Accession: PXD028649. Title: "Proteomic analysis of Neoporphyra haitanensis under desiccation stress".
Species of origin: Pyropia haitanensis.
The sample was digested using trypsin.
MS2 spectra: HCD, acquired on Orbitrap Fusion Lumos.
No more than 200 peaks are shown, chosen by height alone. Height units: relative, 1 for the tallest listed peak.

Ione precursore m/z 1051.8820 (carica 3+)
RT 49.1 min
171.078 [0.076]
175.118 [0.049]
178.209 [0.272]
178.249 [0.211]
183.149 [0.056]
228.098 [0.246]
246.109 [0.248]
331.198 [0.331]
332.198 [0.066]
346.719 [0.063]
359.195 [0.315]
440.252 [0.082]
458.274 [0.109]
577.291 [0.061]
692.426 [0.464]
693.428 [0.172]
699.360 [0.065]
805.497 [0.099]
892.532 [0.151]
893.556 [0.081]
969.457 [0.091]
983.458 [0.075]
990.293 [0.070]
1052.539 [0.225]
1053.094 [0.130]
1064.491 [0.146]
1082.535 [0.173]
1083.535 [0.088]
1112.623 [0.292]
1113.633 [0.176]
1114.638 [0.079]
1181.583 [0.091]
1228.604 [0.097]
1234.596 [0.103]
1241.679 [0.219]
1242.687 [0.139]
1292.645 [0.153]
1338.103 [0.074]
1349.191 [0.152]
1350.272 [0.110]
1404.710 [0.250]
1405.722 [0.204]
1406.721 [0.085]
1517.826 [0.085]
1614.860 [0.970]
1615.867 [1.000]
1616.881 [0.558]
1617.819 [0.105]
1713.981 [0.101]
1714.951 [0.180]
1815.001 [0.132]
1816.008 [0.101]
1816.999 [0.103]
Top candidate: TSGIVLDSGDGVTHTVPIYEGYSLPHAVLR
Assignment confidence: fairly confident
Modifications: none; Formula: C141H221N37O45; Precursor mass error: +3.2 ppm; Bond coverage: 12 of 29; Protein: Uncharacterized protein (I4F81_008167, A0ACC3C7A1); Residues the ladder does not order: T1-G3, V5-H14, T15-V16, G21-Y22, P25-L29
Peak labels: 1615.867 is y14 13C | 1614.860 is y14 | 1616.881 is y14 13C2 | 692.426 is y6 | 331.198 is a4 | 359.195 is b4 | 1112.623 is y10 | 1404.710 is y12 | 246.109 is b3 | 228.098 is b3-18 | 1241.679 is y11 | 1405.722 is y12 13C | 1113.633 is y10 13C | 693.428 is y6 13C | 892.532 is y8 | 1242.687 is y11 13C | 1815.001 is y16 | 1816.999 is y16 13C2 | 1816.008 is y16 13C | 805.497 is y7 | 1517.826 is y13 | 1406.721 is y12 13C2 | 440.252 is b5-18 | 1114.638 is y10 13C2 | 171.078 is b2-18 | 346.719 is y6^2 | 175.118 is y1